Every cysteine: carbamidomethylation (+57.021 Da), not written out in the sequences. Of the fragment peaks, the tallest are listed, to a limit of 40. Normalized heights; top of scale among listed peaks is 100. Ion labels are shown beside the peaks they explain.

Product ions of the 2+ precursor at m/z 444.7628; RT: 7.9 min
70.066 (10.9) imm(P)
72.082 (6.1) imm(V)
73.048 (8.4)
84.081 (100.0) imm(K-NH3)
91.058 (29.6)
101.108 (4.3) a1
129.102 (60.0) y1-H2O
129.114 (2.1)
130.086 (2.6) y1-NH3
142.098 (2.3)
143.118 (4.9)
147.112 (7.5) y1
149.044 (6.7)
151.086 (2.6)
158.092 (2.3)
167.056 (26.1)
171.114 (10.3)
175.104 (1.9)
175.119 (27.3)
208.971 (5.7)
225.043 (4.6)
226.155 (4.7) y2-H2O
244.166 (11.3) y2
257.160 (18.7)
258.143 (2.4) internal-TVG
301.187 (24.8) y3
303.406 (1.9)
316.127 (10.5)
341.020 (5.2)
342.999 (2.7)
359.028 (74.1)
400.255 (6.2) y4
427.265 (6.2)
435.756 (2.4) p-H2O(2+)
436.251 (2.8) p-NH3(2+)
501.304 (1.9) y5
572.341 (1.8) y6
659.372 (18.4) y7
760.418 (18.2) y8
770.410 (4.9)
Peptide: KTSATVGPK [0.99]
Molecular formula: C38H69N11O13; Intensity explained: 53%; Species: Felis catus; Neutral mass: 887.511 Da; Order not shown by the fragments: none

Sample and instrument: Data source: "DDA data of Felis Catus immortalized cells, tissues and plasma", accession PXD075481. The sample originates from Felis catus. Sample details: material: brain tissue; health: healthy. Digest: trypsin. Acquired on Q Exactive HF with HCD.